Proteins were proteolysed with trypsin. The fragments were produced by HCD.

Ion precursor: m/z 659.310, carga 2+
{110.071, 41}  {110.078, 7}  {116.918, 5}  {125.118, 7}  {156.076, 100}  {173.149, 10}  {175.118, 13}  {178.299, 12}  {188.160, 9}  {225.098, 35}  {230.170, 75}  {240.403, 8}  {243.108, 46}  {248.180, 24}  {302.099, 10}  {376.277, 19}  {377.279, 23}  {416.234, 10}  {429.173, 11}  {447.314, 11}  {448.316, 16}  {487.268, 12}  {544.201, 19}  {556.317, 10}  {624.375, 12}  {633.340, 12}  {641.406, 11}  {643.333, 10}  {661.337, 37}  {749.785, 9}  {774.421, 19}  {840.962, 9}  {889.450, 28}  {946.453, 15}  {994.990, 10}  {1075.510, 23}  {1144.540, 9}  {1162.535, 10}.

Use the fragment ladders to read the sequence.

With a charge of 2+, the precursor at m/z 659.310 amounts to 1316.605 Da as a neutral molecule.

y series, read from the C-terminus, starting from water plus a proton (19.018):
y1 156.076: +137.058 = H
y2 243.108: +87.032 = S
y? 429.173: +186.065 = tentatively W, or A + D, or E + G, order unknown
y? 544.201: +115.028 = a gap consistent with D
Delta (MH+ - last y): 773.41 = a gap (residues unknown)

The b series goes from the N-terminus, and its starting value is a proton (1.007):
b? 416.234: +415.227 = tentatively W, or A + D, or E + G, after taking off the terminal +229.16, order unknown
b? 487.268: +71.034 = A
b? 661.337: +174.069 = a gap consistent with S + S
b? 774.421: +113.084 = L/I
b? 889.450: +115.029 = a gap consistent with D
b? 946.453: +57.003 = G
b? 1075.510: +129.057 = E
b? 1162.535: +87.025 = S
From the last b ion to the whole peptide (MH+, less water): 137.07 = H

That gives [415.227]A[174.069]L[115.029]GESH; these steps do not settle the rest. Any L could be I.

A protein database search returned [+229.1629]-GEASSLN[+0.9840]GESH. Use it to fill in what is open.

Gap 415.227 -> [+229.1629]-GE (415.227)
Gap 174.069 -> SS (174.064)
Gap 115.029 -> N[+0.9840] (115.027)
Total: 1316.605 Da calculated, 1316.605 Da from the precursor.

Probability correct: 99%
Fragment annotation: immonium H 110.071; y1 156.076; y2-H2O 225.098; cleaved tag 230.170; y2 243.108; int(N[+0.9840]GE) 302.099; b2 416.234; y4 429.173; b3 487.268; y5 544.201; a5 633.340; b5-H2O 643.333; b5 661.337; b6 774.421; b7 889.450; b8 946.453; b9 1075.510; b10-H2O 1144.540; b10 1162.535